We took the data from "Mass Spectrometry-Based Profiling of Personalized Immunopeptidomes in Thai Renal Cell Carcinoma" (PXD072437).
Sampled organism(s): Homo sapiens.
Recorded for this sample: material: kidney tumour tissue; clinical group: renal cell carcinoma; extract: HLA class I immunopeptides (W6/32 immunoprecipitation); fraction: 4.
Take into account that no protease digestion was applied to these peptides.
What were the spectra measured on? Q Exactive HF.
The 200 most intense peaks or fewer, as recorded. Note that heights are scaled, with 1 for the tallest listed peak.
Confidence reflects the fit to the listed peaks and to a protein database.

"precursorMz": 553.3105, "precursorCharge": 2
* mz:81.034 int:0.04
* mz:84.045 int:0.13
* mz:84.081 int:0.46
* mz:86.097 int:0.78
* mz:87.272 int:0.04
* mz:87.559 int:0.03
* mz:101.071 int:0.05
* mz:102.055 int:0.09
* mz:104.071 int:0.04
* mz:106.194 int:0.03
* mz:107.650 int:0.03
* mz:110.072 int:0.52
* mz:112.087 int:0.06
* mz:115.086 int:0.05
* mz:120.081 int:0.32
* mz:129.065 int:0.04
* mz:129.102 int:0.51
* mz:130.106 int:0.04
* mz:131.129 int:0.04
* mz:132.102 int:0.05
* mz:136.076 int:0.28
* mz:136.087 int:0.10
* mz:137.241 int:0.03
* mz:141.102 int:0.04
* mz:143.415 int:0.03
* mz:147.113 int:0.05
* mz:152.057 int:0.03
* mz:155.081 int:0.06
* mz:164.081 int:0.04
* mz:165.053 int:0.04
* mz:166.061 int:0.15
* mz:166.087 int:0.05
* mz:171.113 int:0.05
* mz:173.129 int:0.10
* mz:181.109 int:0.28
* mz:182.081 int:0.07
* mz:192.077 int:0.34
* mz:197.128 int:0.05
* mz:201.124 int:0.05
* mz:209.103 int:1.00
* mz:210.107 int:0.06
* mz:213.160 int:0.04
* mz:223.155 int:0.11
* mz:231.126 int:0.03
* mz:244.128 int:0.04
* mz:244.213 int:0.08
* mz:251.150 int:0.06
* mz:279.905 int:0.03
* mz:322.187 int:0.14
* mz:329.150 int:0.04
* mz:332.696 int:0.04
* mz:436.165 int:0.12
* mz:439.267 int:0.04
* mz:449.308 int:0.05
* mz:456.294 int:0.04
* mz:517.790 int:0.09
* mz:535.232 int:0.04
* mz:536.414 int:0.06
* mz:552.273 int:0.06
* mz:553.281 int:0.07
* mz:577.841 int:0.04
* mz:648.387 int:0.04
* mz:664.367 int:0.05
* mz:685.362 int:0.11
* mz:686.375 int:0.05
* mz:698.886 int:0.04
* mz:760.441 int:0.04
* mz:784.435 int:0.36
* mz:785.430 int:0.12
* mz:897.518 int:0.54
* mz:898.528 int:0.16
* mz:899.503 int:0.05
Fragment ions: [(182.081, "y1"), (329.150, "y2"), (685.362, "y5"), (784.435, "y6"), (897.518, "y7"), (517.790, "y8^2"), (209.103, "b2"), (322.187, "b3"), (332.696, "b6^2"), (760.441, "b7-NH3"), (181.109, "a2"), (213.160, "int IV"), (223.155, "int HI-CO"), (251.150, "int HI"), (456.294, "int IVSR"), (86.097, "Imm-L/I"), (110.072, "Imm-H"), (112.087, "Imm-R-NH3"), (120.081, "Imm-F"), (136.076, "Imm-Y"), (210.107, "b2 iso1"), (898.528, "y7 iso1")]
Likeliest peptide: AHIVSRLFY, 0.99
Modified residues: none
Monoisotopic mass: 1104.6080 Da
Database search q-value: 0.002
Precursor neutral mass: 1104.606 Da
Order not fixed by the main ion series: S5-R6